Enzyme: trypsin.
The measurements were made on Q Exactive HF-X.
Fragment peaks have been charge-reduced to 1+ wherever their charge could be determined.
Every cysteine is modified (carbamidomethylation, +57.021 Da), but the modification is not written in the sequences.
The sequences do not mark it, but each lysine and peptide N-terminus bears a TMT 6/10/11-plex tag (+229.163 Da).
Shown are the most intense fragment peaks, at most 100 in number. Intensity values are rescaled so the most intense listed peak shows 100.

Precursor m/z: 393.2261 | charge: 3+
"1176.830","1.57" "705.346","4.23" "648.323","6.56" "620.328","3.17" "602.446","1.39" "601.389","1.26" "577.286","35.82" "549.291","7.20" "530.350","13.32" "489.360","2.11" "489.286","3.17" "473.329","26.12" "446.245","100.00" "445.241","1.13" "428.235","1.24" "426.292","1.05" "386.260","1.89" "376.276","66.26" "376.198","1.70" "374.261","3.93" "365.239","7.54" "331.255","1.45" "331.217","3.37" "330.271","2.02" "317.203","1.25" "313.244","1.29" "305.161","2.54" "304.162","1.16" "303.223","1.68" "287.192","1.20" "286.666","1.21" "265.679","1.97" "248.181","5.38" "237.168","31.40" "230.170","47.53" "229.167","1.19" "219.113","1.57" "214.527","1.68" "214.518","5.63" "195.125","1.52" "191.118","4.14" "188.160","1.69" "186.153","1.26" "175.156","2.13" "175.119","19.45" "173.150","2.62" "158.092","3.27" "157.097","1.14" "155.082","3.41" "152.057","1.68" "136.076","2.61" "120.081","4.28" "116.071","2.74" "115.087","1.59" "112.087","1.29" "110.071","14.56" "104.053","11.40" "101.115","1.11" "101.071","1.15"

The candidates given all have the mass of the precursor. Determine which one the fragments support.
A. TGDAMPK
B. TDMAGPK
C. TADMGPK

Result: B, TDMAGPK. Matched b and y ion counts: 5 for A, 11 for B and 8 for C.

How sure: almost certain
Fragment matches: 376.276 y1 | 473.329 y2 | 237.168 y2++ | 530.350 y3 | 265.679 y3++ | 601.389 y4 | 331.217 b1 | 446.245 b2 | 577.286 b3 | 648.323 b4 | 705.346 b5 | 428.235 b2-H2O | 303.223 a1 | 549.291 a3 | 620.328 a4 | 155.082 int(GP) | 104.053 immonium M | 230.170 cleaved tag